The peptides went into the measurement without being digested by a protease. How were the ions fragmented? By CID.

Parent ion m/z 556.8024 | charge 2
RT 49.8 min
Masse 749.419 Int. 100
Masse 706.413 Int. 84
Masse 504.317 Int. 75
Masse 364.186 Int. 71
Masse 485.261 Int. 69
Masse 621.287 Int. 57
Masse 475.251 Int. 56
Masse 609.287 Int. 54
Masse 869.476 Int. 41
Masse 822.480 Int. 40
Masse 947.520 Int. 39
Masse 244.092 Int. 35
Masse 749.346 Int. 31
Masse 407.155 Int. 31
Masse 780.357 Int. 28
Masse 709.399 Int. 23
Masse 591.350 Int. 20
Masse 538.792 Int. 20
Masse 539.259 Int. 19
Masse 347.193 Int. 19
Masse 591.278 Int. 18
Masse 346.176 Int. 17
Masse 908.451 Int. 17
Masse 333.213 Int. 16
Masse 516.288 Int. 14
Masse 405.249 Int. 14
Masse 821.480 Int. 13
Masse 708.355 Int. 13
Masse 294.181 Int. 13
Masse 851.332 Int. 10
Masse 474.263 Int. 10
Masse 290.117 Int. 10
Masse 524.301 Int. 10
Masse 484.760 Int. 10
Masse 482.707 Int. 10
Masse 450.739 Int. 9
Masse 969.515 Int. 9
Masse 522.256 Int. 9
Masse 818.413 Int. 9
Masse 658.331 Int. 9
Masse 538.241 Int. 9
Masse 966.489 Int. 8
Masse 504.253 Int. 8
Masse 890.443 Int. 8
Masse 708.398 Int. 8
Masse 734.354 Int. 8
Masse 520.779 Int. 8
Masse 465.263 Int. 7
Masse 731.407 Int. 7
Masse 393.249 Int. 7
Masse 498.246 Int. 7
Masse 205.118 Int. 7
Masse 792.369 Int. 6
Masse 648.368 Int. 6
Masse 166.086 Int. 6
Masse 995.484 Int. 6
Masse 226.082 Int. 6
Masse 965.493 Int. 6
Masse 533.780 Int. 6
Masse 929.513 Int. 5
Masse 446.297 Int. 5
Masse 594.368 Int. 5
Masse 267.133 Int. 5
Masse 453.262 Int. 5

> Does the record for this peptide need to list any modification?
None.

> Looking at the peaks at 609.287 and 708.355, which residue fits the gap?
Observed difference: 99.068. Matching residue: valine (V). Residue mass: 99.068.

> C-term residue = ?
That is phenylalanine (F).

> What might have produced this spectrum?
KYIVSGTPTF 0.99

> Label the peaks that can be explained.
  166.086 y1
  267.133 y2
  346.176 y3-H2O
  364.186 y3
  405.249 b3
  474.263 b9²⁺
  504.317 b4
  522.256 y5
  591.278 y6-H2O
  591.350 b5
  609.287 y6
  648.368 b6
  708.355 y7
  731.407 b7-H2O
  749.419 b7
  929.513 b9-H2O
  947.520 b9
  966.489 y9-H2O
Looks chimeric with: DQYPYLKSV, charge 2, m/z 556.78; its peaks: y2 205.118, b2 244.092, y3 333.213, b3 407.155, y4 446.297, y6 706.413, b6 780.357, y7 869.476, b7 908.451, b8 995.484